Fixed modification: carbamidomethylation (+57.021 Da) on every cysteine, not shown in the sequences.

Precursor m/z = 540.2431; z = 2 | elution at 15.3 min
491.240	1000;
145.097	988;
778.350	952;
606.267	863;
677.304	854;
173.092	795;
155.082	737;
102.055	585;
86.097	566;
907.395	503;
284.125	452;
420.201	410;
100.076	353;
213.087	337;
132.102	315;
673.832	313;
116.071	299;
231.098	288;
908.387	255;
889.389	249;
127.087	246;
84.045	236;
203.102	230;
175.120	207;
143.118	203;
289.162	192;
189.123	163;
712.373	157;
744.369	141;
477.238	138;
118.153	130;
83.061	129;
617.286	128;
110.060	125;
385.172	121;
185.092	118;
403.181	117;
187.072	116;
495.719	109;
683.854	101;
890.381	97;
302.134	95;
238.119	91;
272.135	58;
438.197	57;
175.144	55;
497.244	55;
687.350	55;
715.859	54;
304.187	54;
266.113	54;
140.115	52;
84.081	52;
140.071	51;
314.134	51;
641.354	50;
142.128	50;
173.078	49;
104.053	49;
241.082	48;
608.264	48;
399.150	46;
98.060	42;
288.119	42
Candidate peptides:
1. ATETADAMNR | 99%
Modified residues: none
Elemental formula: C41H70N14O18S
Calculated monoisotopic mass: 1078.4713 Da
Error: +0.3 ppm
Intensity explained: 68%
Protein match: Myosin-9 (MYH9, P35579)
Location: 1903-1912
Taxon: Homo sapiens
Measured neutral mass: 1078.472 Da
Residues whose order the peaks leave open: A1-T2
Fragment annotation:
175.120	y1
289.162	y2
420.201	y3
491.240	y4
606.267	y5
677.304	y6
778.350	y7
907.395	y8
173.092	b2
302.134	b3
403.181	b4
272.135	y2-NH3
889.389	y8-H2O
495.719	y9-H2O++
155.082	b2-H2O
284.125	b3-H2O
385.172	b4-H2O
145.097	a2
187.072	internal-AD
203.102	internal-TE-CO
213.087	internal-TE-H2O
231.098	internal-TE
288.119	internal-TAD
84.045	immonium E-H2O
102.055	immonium E
104.053	immonium M

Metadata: organism=Homo sapiens. Sample details: material: peripheral blood mononuclear cell nuclear extract; method: dimethyl labeling, reverse. Precursors were fragmented using HCD.